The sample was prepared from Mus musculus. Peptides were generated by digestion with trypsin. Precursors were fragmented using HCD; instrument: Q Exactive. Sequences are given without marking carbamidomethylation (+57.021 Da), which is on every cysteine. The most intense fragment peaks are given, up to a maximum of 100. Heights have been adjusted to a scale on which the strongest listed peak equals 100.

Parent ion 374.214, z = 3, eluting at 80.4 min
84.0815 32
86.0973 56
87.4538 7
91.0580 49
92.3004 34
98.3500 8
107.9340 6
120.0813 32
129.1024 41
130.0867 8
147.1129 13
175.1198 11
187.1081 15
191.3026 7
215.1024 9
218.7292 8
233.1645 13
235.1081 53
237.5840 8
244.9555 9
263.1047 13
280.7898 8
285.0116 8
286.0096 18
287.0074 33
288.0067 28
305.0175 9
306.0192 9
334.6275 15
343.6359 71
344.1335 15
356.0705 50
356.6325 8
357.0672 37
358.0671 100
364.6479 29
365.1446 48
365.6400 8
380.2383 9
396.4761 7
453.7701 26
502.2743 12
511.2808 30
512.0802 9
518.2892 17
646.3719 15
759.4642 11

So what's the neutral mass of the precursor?
Subtract 1.00728 from the m/z and multiply the result by 3: 1119.620 Da.

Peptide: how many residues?
Residue count: 9.

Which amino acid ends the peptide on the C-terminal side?
K = lysine.

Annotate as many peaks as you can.
147.11 -> y1 +K, 518.29 -> y4 +EIE, 646.37 -> y5 +K, 759.46 -> y6 +L, 380.24 -> y6^2+, 453.77 -> y7^2+ +F, 511.28 -> y8^2+ +D, 215.10 -> b2 +VD, 129.10 -> y1-H2O, 130.09 -> y1-NH3, 502.27 -> y8-H2O^2+, 187.11 -> a2, 84.08 -> Imm-K-NH3, 86.10 -> Imm-L/I, 120.08 -> Imm-F

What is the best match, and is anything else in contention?
VDFLKEIEK
Certainty: confident
Other contenders: none found

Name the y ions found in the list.
y1, y4, y5, y6, y7 and y8.

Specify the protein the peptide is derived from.
Leucine--tRNA ligase, cytoplasmic (Lars1, Q8BMJ2), residues 10 to 18.

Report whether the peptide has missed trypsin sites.
1, after K5.